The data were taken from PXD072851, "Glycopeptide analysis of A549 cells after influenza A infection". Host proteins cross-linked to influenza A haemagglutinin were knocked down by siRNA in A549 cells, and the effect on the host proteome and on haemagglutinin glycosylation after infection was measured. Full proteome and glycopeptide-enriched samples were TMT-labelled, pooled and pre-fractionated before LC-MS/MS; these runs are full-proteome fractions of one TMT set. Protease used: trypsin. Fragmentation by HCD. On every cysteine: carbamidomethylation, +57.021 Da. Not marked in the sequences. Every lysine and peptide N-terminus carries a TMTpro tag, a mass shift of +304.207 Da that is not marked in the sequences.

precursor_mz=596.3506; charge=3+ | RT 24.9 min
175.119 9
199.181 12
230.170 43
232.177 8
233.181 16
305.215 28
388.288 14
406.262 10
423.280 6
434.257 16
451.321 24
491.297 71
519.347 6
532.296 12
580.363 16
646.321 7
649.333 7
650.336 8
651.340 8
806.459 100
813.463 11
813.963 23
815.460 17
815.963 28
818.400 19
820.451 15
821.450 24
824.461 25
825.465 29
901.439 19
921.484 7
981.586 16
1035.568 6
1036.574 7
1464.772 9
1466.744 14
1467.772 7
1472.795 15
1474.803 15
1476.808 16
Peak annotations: 451.321 is y1, 580.363 is y2, 806.459 is y4, 921.484 is y5, 434.257 is b1, 981.586 is b3, 491.297 is b3²⁺, 406.262 is a1, 305.215 is intact tag
Call: EKDPEEK, 99%
Modified residues: only the fixed ones
Molecular formula: C60[13C]21H134N12[15N]6O25
Error: +0.3 ppm
Share of listed intensity explained: 39%
Protein match: Histone deacetylase 1 (HDAC1, Q13547)
Observed mass: 1786.030 Da
Residues whose order the peaks leave open: P4-E5